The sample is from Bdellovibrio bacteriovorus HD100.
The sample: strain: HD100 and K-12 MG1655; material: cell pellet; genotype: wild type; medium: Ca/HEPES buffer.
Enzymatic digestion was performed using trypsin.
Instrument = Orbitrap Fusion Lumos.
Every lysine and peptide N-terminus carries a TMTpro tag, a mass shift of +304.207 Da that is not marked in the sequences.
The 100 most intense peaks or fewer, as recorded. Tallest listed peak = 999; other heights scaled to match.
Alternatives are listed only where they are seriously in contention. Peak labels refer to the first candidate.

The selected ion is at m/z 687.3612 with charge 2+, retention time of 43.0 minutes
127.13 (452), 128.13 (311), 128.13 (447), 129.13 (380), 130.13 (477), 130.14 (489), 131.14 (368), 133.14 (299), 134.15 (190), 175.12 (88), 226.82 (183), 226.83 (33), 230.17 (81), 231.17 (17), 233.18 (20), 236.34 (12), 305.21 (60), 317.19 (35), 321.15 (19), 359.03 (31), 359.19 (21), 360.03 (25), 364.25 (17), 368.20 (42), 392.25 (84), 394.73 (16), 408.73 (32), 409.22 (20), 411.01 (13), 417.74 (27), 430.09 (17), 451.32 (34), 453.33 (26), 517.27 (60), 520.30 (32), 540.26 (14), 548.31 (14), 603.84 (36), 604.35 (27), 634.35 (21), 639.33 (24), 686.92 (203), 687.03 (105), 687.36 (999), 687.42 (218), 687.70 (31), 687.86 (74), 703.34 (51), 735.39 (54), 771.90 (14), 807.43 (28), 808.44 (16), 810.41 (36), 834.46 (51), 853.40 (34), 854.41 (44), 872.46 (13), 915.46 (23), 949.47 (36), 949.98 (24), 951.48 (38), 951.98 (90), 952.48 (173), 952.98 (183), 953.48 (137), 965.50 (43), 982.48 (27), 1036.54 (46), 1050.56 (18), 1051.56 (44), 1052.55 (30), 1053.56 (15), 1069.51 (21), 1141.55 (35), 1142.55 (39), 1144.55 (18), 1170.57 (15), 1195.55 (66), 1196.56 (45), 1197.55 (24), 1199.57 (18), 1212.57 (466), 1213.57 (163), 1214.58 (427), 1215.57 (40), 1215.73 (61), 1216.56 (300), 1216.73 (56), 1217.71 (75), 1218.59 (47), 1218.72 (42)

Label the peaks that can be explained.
{"127.13": "reporter ion", "128.13": "reporter ion", "128.13": "reporter ion", "129.13": "reporter ion", "130.13": "reporter ion", "130.14": "reporter ion", "131.14": "reporter ion", "133.14": "reporter ion", "134.15": "reporter ion", "175.12": "y1", "305.21": "whole tag", "321.15": "y2-NH3", "364.25": "a1", "392.25": "b1", "409.22": "y3", "520.30": "b2", "540.26": "y4", "634.35": "b3", "639.33": "y5", "687.36": "precursor^2+", "687.86": "precursor^2+ isotope", "735.39": "b4", "834.46": "b5", "854.41": "y7", "965.50": "b6", "982.48": "y8", "1036.54": "b7"}

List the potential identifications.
{"SQNTVMAYR": "confident"}